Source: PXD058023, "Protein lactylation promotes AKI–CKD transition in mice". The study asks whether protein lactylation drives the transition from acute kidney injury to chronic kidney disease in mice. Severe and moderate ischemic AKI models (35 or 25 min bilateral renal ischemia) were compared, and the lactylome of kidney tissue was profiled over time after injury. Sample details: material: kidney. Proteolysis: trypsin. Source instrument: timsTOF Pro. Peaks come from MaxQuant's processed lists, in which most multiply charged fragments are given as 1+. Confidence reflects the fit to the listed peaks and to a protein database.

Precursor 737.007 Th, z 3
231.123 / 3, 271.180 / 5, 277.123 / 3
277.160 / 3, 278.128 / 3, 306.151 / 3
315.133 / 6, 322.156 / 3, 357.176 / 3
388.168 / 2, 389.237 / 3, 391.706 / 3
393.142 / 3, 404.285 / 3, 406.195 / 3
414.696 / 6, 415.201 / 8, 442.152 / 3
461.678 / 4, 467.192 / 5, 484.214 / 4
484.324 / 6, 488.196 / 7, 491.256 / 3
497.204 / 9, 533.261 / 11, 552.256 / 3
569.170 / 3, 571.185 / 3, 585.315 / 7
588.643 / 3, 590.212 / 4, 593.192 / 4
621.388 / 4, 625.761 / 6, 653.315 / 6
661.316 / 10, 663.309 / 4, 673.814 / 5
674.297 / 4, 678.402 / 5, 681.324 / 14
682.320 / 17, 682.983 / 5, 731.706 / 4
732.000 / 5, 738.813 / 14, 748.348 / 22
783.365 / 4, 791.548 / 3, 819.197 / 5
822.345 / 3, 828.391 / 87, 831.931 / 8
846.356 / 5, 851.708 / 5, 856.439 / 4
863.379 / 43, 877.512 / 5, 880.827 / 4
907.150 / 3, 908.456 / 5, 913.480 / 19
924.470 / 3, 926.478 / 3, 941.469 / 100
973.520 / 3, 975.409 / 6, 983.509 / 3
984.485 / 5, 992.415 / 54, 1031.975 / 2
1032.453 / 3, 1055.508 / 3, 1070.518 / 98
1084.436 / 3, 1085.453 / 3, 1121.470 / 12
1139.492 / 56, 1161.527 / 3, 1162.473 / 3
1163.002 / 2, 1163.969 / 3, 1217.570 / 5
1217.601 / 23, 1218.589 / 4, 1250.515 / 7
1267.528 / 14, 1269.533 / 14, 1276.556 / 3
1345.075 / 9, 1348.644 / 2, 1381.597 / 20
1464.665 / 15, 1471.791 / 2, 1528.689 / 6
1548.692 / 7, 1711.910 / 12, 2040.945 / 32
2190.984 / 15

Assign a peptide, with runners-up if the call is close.
HAEEK[hydroxyisobutyryl]FIEFEDSQEQEK
Posterior probability: 0.90
Runners-up: none in contention

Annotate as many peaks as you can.
322.156  y5-H2O^2+
414.696  b6^2+
467.192  b4
488.196  y8-NH3^2+
533.261  y4
625.761  y10-H2O^2+
661.316  y5
663.309  b5-H2O
673.814  b10^2+
681.324  b5
748.348  y6
828.391  b6
846.356  y7-NH3
863.379  y7
913.480  a7
941.469  b7
975.409  y8-NH3
992.415  y8
1070.518  b8
1121.470  y9-H2O
1139.492  y9
1217.570  b9
1250.515  y10-H2O
1381.597  y11
1528.689  y12
1548.692  b12

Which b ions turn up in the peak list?
b4, b5, b6, b7, b8, b9, b10 and b12.